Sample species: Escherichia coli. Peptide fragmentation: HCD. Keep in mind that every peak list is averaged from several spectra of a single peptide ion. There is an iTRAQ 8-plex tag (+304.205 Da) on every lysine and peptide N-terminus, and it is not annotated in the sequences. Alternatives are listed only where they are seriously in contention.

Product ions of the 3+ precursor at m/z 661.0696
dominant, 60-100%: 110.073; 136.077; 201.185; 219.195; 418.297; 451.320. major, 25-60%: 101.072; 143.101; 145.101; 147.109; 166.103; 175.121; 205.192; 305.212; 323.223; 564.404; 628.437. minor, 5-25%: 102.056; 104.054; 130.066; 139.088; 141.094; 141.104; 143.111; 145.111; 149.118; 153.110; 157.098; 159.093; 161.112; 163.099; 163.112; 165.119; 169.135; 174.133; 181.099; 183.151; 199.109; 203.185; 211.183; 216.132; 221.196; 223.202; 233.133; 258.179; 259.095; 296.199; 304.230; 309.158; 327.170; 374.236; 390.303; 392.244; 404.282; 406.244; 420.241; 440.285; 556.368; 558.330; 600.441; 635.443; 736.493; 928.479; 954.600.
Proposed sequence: LPLPTQYQTAIK
How sure: 99%
Mods: only the fixed ones; Molecular formula: C78[13C]14H153N21[15N]2O24; Calculated monoisotopic mass: 1980.1869 Da; Share of listed intensity explained: 34%; Bond coverage: 7 of 11; From protein: RNA polymerase-associated protein RapA (rapA, P60240); Protein positions: 438-449; Protein's organism: Escherichia coli
Peak assignments: immonium Q (101.072), immonium Y (136.077), cleaved tag (305.212), int(PTQ-H2O) (309.158), int(PTQ) (327.170), a1 (390.303), b1 (418.297), y1 (451.320), y2 (564.404), a3 (600.441), b3 (628.437), y3 (635.443), y4 (736.493), b6 (954.600)